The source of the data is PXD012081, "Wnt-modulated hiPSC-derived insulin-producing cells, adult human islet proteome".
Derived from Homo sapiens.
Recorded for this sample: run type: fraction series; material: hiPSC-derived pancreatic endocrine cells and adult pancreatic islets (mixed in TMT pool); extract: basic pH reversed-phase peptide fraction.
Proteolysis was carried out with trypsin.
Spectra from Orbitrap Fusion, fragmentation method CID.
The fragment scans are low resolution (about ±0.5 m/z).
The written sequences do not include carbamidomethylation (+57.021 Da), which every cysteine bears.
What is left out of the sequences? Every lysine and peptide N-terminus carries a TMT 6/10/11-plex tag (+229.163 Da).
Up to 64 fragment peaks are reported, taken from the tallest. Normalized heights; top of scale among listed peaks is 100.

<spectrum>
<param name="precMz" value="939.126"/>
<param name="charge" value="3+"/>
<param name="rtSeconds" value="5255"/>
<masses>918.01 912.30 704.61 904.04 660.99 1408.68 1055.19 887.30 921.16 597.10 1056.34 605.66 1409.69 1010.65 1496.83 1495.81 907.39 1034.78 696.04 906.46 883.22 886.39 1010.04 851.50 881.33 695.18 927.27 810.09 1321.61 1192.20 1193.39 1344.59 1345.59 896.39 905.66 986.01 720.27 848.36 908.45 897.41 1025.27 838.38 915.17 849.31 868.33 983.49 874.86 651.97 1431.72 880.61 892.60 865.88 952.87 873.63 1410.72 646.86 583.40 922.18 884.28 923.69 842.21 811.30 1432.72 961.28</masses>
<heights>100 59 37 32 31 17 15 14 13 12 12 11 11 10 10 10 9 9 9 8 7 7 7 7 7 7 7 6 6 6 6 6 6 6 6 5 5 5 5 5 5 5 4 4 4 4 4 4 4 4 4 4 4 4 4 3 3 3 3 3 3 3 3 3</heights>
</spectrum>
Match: GSQFAYGDHQSPNTAITQM[+15.9949]TFLR (confident)
PTMs: oxidation on M19 | Share of listed intensity explained: 39% | Source protein: Collagen alpha-2(V) chain (COL5A2, P05997) | Position in protein: 1369-1391 | Taxon: Homo sapiens | Observed mass: 2814.356 Da | Stretches of unproven order: G1-A5, G7-D8, P12-A15, T17-R23
Fragment ions: 597.10 is b9++, 660.99 is b10++, 704.61 is y12++ or b11++, 720.27 is b5, 883.22 is b6, 884.28 is b6 iso1, 887.30 is b15-NH3++ or b15-H2O++, 912.30 is y7, 1025.27 is y8, 1055.19 is b8, 1056.34 is b8 iso1, 1408.68 is y12, 1409.69 is y12 iso1, 1495.81 is y13, 1496.83 is y13 iso1